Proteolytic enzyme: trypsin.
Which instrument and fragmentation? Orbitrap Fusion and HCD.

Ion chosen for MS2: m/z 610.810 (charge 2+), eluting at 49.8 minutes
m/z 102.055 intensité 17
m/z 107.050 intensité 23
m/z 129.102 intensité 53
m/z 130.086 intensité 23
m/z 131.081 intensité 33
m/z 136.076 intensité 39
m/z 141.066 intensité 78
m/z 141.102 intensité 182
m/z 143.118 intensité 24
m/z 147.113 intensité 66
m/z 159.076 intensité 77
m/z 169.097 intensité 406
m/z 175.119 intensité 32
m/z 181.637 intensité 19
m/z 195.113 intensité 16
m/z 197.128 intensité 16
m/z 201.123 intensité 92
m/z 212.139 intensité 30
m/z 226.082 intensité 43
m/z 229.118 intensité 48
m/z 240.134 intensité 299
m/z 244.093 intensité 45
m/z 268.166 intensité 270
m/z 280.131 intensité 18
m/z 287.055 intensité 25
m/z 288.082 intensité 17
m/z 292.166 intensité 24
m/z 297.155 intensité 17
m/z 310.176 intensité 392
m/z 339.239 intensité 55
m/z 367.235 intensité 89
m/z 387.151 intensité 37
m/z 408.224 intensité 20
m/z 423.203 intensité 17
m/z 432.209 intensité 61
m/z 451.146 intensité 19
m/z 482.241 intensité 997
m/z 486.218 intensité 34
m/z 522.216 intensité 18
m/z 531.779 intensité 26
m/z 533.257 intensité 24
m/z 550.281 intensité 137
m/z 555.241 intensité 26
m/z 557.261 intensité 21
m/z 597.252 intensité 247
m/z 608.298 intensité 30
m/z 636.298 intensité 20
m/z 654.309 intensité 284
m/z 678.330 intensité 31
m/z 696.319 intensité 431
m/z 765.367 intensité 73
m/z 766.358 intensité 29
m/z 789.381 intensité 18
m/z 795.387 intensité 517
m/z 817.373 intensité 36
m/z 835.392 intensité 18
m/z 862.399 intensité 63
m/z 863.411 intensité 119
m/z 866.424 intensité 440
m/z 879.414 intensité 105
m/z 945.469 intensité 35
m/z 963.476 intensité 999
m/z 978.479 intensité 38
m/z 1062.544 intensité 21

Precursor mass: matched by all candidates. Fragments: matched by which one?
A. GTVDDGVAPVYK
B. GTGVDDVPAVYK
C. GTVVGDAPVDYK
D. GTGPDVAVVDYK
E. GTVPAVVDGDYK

E (GTVPAVVDGDYK).

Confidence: confident
Interpreted peaks: 147.113 y1 | 310.176 y2 | 597.252 y5 | 696.319 y6 | 795.387 y7 | 866.424 y8 | 963.476 y9 | 482.241 y9(2+) | 1062.544 y10 | 531.779 y10(2+) | 159.076 b2 | 129.102 y1-H2O | 130.086 y1-NH3 | 292.166 y2-H2O | 945.469 y9-H2O | 141.066 b2-H2O | 240.134 b3-H2O | 408.224 b5-H2O | 131.081 a2 | 141.102 internal PA-CO | 169.097 internal PA | 197.128 internal VP | 201.123 internal TV | 268.166 internal VPA | 288.082 internal DGD | 367.235 internal VPAV | 387.151 internal VDGD | 451.146 internal DGDY | 136.076 imm. Y